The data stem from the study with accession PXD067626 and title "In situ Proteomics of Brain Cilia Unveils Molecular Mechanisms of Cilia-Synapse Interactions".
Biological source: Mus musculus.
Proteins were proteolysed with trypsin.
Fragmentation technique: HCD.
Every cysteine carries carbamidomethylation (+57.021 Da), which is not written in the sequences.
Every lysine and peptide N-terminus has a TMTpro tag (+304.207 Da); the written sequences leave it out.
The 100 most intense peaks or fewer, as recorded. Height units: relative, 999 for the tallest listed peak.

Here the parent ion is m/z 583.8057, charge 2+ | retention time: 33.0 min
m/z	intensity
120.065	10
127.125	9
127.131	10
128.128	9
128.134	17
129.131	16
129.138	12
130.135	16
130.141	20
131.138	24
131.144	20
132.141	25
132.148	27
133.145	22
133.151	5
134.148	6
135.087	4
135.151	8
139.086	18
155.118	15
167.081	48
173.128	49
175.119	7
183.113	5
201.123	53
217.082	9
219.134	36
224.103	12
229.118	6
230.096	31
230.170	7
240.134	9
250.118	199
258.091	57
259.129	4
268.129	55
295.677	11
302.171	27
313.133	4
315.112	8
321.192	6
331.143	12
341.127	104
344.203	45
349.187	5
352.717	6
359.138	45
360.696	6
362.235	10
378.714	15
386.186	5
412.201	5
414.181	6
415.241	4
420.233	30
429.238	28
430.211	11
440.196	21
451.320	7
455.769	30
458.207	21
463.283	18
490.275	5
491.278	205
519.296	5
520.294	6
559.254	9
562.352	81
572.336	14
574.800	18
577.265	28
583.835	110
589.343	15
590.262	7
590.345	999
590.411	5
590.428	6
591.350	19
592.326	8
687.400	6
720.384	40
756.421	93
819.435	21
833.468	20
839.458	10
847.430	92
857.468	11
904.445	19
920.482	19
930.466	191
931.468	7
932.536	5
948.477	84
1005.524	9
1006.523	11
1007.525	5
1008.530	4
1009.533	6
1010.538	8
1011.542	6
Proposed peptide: GEVPCTVT
Match confidence: 0.99
PTMs: only the fixed ones; Molecular formula: C43[13C]7H84N10[15N]2O17S; Monoisotopic mass: 1165.5974 Da; Mass error: -0.4 ppm; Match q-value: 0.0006; Source protein: ATP synthase peripheral stalk subunit OSCP, mitochondrial (Atp5po, Q9DB20); Position in protein: 137-144; Protein's organism: Mus musculus; Measured neutral mass: 1165.597 Da; Stretches of unproven order: none
Explained peaks:
ion	m/z
b3	590.35
b2	491.28
b6-18	930.47
int(PCT-18)	341.13
b5	847.43
b6	948.48
a3	562.35
int(PC)	258.09
y2-18	201.12
int(PCT)	359.14
y2	219.13
int(PC-28)	230.10
y5	577.27
y3-18	302.17
tag reporter	132.15
tag reporter	132.14
tag reporter	131.14
tag reporter	133.15
a5	819.44
int(VPCT)	458.21
tag reporter	131.14
tag reporter	130.14
b3 isotope	591.35
a6	920.48
a2	463.28
precursor-18^2+	574.80
tag reporter	128.13
tag reporter	129.13
tag reporter	130.14
b3-18	572.34
tag reporter	129.14
tag reporter	127.13
b1	362.24
y1	120.07
tag reporter	127.13
tag reporter	128.13
y5-18	559.25
tag reporter	135.15
b6-18 isotope	931.47
tag reporter	134.15
int(EV)	229.12
b4	687.40
tag reporter	133.15